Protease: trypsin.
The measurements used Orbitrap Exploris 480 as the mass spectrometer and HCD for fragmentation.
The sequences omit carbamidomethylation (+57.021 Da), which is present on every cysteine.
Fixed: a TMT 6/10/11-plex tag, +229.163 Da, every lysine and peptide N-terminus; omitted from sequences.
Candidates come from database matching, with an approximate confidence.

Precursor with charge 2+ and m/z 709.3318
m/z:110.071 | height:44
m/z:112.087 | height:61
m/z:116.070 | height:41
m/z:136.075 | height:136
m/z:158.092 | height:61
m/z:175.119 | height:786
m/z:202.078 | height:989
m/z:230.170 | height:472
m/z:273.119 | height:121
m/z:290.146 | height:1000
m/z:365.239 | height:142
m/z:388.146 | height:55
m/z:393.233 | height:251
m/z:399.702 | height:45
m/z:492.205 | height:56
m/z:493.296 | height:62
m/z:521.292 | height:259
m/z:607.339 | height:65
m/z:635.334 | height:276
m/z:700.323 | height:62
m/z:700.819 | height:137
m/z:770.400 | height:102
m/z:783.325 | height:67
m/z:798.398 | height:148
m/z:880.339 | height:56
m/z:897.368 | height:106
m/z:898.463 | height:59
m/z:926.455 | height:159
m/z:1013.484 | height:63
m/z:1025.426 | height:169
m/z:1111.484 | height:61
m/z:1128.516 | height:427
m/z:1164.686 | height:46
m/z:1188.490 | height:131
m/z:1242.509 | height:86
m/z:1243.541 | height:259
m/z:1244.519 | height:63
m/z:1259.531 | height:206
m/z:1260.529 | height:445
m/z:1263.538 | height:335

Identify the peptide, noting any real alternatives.
YQNYQSDDR
Reliability: very strong, 99%

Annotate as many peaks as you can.
112.087 immonium R-NH3, 136.075 immonium Y, 158.092 y1-NH3, 175.119 y1, 230.170 tag ion, 273.119 y2-NH3, 290.146 y2, 365.239 a1, 388.146 y3-NH3, 393.233 b1, 492.205 y4, 493.296 a2, 521.292 b2, 607.339 a3, 635.334 b3, 700.323 precursor-H2O 2+, 700.819 precursor-NH3 2+, 770.400 a4, 783.325 y6, 798.398 b4, 880.339 y7-NH3, 897.368 y7, 898.463 a5, 926.455 b5, 1013.484 b6, 1025.426 y8, 1111.484 b7-NH3, 1128.516 b7, 1243.541 b8

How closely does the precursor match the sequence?
Calculation gives m/z 709.3309, hence an error of +1.3 ppm.